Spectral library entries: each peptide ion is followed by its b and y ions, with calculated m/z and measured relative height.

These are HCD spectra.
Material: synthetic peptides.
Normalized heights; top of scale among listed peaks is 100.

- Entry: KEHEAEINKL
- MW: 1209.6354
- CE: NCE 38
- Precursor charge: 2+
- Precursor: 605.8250
258.145 / 27 b2+
260.197 / 50 y2+
362.667 / 26 b6++
374.240 / 14 y3+
395.204 / 33 b3+
477.256 / 18 y8++
524.246 / 25 b4+
595.283 / 27 b5+
724.326 / 100 b6+
837.410 / 32 b7+
951.453 / 33 b8+
953.505 / 18 y8+

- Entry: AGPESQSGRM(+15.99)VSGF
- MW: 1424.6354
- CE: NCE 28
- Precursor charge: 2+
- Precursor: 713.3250
129.066 / 3 b2+
166.086 / 22 y1+
223.108 / 15 y2+
226.119 / 13 b3+
310.140 / 19 y3+
355.161 / 20 b4+
409.208 / 3 y4+
435.707 / 3 b9++
442.193 / 16 b5+
509.225 / 23 b10++
536.248 / 4 y10++
556.244 / 2 y5+
558.759 / 16 b11++
570.252 / 11 b6+
602.275 / 20 b12++
630.786 / 7 b13++
649.296 / 100 y12++
657.284 / 3 b7+
677.806 / 15 y13++
712.345 / 5 y6+
769.366 / 24 y7+
856.398 / 53 y8+
870.406 / 7 b9+
984.457 / 30 y9+
1017.442 / 8 b10+
1071.489 / 50 y10+
1116.510 / 15 b11+
1200.531 / 11 y11+
1203.542 / 3 b12+
1260.564 / 2 b13+
1297.584 / 2 y12+

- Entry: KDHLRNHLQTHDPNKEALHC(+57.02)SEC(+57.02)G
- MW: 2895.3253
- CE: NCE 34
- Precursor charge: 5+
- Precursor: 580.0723
236.070 / 100 y2+
244.129 / 10 b2+
301.163 / 3 b7+++
338.858 / 2 b8+++
381.188 / 2 b3+
451.241 / 15 b7++
460.913 / 3 b11+++
499.255 / 55 b12+++
507.783 / 14 b8++
531.606 / 2 b13+++
569.620 / 13 b14+++
571.812 / 11 b9++
612.319 / 16 b15+++
622.336 / 8 b10++
655.333 / 11 b16+++
679.012 / 4 b17+++
690.866 / 5 b11++
701.298 / 3 y12++
748.379 / 95 b12++
762.393 / 15 b19+++
839.389 / 3 y21+++
853.927 / 5 b14++
923.417 / 12 y23+++

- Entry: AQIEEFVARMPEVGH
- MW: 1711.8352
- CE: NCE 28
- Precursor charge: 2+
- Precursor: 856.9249
156.077 / 100 y1+
200.103 / 39 b2+
213.098 / 37 y2+
312.167 / 9 y3+
538.262 / 25 y5+
571.272 / 10 b5+
636.314 / 10 y11++
700.835 / 11 y12++
718.341 / 10 b6+
757.377 / 13 y13++
825.404 / 14 y7+
896.441 / 20 y8+
995.509 / 15 y9+
1044.547 / 10 b9+
1142.578 / 19 y10+
1175.588 / 14 b10+
1400.663 / 14 y12+
1401.683 / 19 b12+
1500.752 / 13 b13+
1557.773 / 24 b14+